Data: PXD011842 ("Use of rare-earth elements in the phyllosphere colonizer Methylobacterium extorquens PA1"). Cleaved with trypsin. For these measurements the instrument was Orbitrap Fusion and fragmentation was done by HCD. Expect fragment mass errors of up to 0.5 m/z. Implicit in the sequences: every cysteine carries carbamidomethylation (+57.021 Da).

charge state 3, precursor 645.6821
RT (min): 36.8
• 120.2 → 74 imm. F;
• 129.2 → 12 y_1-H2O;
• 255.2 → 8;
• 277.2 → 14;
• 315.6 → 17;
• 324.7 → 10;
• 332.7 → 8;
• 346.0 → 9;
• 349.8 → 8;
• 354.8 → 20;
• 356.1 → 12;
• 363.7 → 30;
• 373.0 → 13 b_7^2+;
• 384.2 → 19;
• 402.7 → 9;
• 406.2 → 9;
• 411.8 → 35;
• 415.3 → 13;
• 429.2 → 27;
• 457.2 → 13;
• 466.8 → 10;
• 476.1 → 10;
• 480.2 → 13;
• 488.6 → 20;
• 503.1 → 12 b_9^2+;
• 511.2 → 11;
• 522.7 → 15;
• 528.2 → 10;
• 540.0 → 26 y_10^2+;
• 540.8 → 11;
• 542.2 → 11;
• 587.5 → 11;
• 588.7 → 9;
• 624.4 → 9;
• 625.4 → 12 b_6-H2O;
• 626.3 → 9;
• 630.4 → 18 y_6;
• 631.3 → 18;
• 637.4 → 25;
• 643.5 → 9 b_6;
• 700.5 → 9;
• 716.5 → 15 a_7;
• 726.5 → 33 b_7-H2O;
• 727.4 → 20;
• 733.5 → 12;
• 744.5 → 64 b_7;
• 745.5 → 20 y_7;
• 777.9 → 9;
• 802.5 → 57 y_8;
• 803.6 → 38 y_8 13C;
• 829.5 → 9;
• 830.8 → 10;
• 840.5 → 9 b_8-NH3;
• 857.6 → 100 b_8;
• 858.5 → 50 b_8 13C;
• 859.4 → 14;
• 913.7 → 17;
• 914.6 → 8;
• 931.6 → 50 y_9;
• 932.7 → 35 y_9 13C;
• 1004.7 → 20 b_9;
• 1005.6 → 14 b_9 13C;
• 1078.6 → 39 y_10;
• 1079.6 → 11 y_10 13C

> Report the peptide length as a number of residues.
18 amino acid residues.

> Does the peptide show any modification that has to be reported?
None.

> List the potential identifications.
NLRGTTTLFEGDAANVKK (0.99)

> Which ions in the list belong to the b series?
b6, b7, b8 and b9.

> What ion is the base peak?
Identity of m/z 857.6: b_8 - the first 8 residues (NLRGTTTL), charge 1+.

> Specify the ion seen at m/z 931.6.
That's y_9 at m/z 931.6, in other words the last 9 residues (EGDAANVKK), charge 1+.

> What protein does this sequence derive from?
Large ribosomal subunit protein bL35 (rpmI, A9W370), residues 43 to 60.